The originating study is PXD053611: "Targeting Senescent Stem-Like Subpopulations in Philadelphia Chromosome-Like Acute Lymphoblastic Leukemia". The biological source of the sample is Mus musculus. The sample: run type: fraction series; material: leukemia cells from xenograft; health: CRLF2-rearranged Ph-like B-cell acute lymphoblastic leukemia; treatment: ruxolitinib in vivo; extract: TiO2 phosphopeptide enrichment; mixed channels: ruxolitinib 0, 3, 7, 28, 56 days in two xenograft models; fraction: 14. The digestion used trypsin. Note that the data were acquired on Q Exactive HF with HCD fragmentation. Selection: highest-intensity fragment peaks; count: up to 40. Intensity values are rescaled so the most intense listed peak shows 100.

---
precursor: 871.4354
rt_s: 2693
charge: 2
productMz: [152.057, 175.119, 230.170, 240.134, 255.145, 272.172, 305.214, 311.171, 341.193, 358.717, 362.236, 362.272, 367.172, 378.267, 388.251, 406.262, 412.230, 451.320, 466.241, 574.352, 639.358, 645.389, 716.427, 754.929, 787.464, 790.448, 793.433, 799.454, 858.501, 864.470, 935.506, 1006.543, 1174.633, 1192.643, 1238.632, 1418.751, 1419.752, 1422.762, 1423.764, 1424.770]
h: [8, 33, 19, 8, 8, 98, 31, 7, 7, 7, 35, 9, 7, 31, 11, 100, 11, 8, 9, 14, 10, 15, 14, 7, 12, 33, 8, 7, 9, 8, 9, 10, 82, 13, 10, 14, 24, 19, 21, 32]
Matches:
#1 (tmtpro)-TPAAAAAM(ox)NLAS(ph)PR (confidence 99%)
Mods: a TMTpro tag on the N-terminus, oxidation on M8 and phosphorylation on S12
Formula: C64[13C]7H122N19[15N]2O25PS
Error: +0.5 ppm
Cleavages seen: 8 of 13
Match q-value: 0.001
Taxon: Mus musculus
Residues whose order the peaks leave open: P2-A3, M8-S12
Fragment annotation:
175.119  y1
272.172  y2
406.262  b1
574.352  b3
645.389  b4
716.427  b5
787.464  b6
858.501  b7
255.145  y2-NH3
341.193  y3-H3PO4
412.230  y4-H3PO4
639.358  y6-H3PO4
1238.632  y13-H3PO4
378.267  a1
240.134  int. PAA
311.171  int. PAAA
305.214  intact tag